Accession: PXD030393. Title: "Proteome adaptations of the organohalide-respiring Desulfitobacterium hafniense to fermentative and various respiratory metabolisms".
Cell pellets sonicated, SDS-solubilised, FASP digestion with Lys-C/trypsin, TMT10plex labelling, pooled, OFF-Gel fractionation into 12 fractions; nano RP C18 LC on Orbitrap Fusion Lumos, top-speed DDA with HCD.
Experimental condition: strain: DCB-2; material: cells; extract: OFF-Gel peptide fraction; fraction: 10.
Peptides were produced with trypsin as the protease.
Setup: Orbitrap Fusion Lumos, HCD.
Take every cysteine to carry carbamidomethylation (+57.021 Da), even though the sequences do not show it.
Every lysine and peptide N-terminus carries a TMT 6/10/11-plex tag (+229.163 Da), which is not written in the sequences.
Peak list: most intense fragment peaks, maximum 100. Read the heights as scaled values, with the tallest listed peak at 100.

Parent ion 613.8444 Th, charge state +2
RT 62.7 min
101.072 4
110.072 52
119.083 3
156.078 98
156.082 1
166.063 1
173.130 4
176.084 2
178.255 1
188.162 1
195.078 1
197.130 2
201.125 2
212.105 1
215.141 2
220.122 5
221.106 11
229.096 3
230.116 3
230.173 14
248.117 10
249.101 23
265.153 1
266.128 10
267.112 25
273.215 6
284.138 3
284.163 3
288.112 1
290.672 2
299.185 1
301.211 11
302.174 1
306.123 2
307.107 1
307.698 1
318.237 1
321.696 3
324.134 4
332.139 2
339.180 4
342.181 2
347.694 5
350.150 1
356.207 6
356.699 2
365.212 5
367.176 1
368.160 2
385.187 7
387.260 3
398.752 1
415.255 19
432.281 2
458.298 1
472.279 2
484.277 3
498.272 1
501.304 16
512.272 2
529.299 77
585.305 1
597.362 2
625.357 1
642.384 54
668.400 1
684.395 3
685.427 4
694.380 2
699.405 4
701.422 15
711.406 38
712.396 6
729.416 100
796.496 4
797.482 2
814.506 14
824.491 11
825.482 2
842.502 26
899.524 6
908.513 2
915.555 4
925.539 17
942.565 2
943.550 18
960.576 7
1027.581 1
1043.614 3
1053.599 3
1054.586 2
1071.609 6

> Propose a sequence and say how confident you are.
ANNLSITQH, 0.99

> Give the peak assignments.
- 101.072: Imm-Q
- 110.072: Imm-H
- 156.078: y1
- 173.130: LS-CO internal
- 197.130: IT-H2O internal
- 201.125: LS internal
- 212.105: TQ-H2O internal
- 215.141: IT internal
- 229.096: NN internal
- 230.116: TQ internal
- 230.173: tag ion
- 266.128: y2-H2O
- 267.112: y2-NH3
- 273.215: a1
- 284.138: y2
- 284.163: SIT-H2O internal
- 301.211: b1
- 302.174: SIT internal
- 342.181: NNL internal
- 367.176: y3-H2O
- 368.160: y3-NH3
- 385.187: y3
- 387.260: a2
- 415.255: b2
- 498.272: y4
- 501.304: a3
- 512.272: b3-NH3
- 529.299: b3
- 585.305: y5
- 625.357: b4-NH3
- 642.384: b4
- 701.422: a5
- 711.406: b5-H2O
- 712.396: b5-NH3
- 729.416: b5
- 814.506: a6
- 824.491: b6-H2O
- 825.482: b6-NH3
- 842.502: b6
- 915.555: a7
- 925.539: b7-H2O
- 943.550: b7
- 1043.614: a8
- 1053.599: b8-H2O
- 1054.586: b8-NH3
- 1071.609: b8

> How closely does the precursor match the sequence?
The theoretical value, m/z 613.8382, yields a relative error of +10.1 ppm.

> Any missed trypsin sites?
None.

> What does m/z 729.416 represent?
At m/z 729.416: b5, corresponding to the first 5 residues (ANNLS), charge 1+.